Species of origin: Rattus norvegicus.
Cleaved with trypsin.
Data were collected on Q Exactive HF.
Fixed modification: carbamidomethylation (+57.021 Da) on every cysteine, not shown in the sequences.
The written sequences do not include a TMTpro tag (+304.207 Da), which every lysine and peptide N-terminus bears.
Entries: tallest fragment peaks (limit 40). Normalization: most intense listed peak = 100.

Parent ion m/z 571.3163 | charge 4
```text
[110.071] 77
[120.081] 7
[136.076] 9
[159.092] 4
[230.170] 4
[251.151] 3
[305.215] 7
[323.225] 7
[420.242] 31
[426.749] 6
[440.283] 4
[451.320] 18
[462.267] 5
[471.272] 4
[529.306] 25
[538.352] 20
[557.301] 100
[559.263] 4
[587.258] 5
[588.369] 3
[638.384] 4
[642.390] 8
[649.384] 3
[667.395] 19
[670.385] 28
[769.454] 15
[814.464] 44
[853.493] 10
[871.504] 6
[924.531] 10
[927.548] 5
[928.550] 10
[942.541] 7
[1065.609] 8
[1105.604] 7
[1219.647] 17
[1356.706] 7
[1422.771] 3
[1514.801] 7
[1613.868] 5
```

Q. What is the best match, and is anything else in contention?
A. DHLVTAYNHLFESK
Est. probability: 99%

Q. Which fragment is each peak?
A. 110.071 Imm-H | 120.081 Imm-F | 136.076 Imm-Y | 251.151 internal HL | 305.215 tag ion | 420.242 b1 | 426.749 b5-H2O^2 | 451.320 y1 | 462.267 b6-H2O^2 | 471.272 b6^2 | 529.306 a2 | 538.352 y2 | 557.301 b2 | 642.390 a3 | 649.384 y3-H2O | 667.395 y3 | 670.385 b3 | 769.454 b4 | 814.464 y4 | 927.548 y5